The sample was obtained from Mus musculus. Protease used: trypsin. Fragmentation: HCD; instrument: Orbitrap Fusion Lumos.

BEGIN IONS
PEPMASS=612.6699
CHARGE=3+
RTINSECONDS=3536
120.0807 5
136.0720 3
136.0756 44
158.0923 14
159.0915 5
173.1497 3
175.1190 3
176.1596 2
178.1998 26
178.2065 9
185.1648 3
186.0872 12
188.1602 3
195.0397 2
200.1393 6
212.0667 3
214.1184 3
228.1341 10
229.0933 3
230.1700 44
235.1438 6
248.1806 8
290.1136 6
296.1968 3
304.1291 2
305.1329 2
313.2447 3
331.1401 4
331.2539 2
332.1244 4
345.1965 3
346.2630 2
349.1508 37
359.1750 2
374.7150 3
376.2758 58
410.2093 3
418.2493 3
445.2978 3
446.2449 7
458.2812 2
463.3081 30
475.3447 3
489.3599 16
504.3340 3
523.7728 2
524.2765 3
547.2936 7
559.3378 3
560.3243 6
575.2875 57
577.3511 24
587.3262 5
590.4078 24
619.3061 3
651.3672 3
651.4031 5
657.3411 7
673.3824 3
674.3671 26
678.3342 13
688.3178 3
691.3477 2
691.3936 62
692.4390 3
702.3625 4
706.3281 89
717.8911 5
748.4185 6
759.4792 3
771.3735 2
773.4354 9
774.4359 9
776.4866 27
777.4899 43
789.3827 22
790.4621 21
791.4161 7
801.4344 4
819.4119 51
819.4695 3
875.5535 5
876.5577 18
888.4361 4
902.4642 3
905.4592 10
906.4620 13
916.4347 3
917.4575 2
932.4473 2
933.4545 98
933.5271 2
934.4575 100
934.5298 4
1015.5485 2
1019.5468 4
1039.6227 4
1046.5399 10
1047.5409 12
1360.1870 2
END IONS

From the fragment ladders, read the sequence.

Precursor at m/z 612.6699 and 3+, hence neutral mass 1834.988 Da.

y ladder, starting at 19.018 for water plus a proton, read from the C-terminus:
y1 376.2758: +357.2580 = K(+229.16)
y2 463.3081: +87.0323 = S
y3 577.3511: +114.0430 = N
y4 691.3936: +114.0425 = N
y5 790.4621: +99.0685 = V
What remains between the final y ion and the whole peptide (MH+)? 1045.53 = an open gap

The b ladder begins at 1.007 (a proton) and is read from the N-terminus:
b2 446.2449: +445.2376 = a gap consistent with D + T, or E + S, after taking off the terminal +229.16
b3 575.2875: +129.0426 = E
b4 706.3281: +131.0406 = M
b5 819.4119: +113.0838 = L/I
b6 933.4545: +114.0426 = N
b7 1046.5399: +113.0854 = L/I

What the steps support is [445.2376]EMLNLVNNSK(tmt); they leave the rest open. L is written for L/I.

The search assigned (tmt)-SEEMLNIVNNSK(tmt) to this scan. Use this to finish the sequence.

- (tmt)-SE: calculated 445.238, observed 445.2376
Whole peptide: calculated 1834.986 Da, measured 1834.988.

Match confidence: almost certain, 99%
Annotated peaks: b6 isotope 934.4575; b6 933.4545; b4 706.3281; y4 691.3936; y1 376.2758; b3 575.2875; b5 819.4119; tag ion 230.1700; y2 463.3081; y4-NH3 674.3671; y3 577.3511; y5 790.4621; a4 678.3342; b7 isotope 1047.5409; int LN 228.1341; a6 905.4592; b7 1046.5399; y5-NH3 773.4354; b2 446.2449; a3 547.2936; a5 791.4161; int LN-CO 200.1393; y3-NH3 560.3243; b4-H2O 688.3178; int VN 214.1184; y2-H2O 445.2978; b6-NH3 916.4347; a2 418.2493; y4-H2O 673.3824; int NN 229.0933; y3-H2O 559.3378; int MLN 359.1750